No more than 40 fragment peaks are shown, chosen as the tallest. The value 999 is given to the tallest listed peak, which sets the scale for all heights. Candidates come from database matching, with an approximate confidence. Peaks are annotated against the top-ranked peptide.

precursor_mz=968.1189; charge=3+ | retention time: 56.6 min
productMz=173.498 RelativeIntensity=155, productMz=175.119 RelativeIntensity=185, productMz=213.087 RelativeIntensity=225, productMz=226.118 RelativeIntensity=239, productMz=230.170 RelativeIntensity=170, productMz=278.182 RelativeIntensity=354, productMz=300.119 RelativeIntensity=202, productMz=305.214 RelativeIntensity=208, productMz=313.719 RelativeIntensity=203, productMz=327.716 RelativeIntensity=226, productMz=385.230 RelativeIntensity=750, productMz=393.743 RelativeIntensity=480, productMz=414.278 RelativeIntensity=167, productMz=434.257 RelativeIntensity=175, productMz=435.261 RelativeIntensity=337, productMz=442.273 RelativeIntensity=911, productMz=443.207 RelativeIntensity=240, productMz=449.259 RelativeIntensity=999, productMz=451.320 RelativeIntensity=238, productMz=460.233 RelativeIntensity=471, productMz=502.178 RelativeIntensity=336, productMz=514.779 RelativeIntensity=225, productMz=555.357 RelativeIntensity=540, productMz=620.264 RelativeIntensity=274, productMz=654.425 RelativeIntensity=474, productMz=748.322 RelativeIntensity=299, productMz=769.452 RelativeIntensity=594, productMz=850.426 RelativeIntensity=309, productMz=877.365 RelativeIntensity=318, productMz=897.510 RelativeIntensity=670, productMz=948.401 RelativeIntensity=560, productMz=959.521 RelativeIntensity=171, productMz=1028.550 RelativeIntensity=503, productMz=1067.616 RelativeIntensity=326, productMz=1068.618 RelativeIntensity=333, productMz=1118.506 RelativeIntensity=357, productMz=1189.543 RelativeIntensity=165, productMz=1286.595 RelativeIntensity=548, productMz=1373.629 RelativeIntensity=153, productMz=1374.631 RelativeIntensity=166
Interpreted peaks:
mz,ion
175.119,y1 +R
460.233,y4 +PGM
620.264,y5 +C(+57.02)
748.322,y6 +Q
877.365,y7 +E
948.401,y8 +A
1118.506,y10 +GL
1189.543,y11 +A
1286.595,y12 +P
1373.629,y13 +S
442.273,b1 +(+304.21)-H
555.357,b2 +L
278.182,b2(2+)
654.425,b3 +V
327.716,b3(2+)
769.452,b4 +D
385.230,b4(2+)
897.510,b5 +Q
449.259,b5(2+)
1028.550,b6 +M
514.779,b6(2+)
443.207,y4-NH3
414.278,a1
213.087,int(PD)
226.118,int(PAG)
300.119,int(PDS)
502.178,int(PDSSD)
305.214,whole tag
1374.631,y13 M+1
Peptide: (+304.21)-HLVDQMPDSSDSPAGLAEQC(+57.02)PGMR (very high)
Monoisotopic mass: 2901.3380 Da
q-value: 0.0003
Source protein: Cyclin-dependent kinase inhibitor 1B (Cdkn1b, A0ABK0LCD0)
Protein's organism: Rattus norvegicus
Neutral mass: 2901.335 Da

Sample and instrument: The sample material stems from Rattus norvegicus. Conditions of this sample: material: whole brain. Proteins were digested with trypsin. Fragmentation was carried out by HCD, with Orbitrap Fusion as the instrument.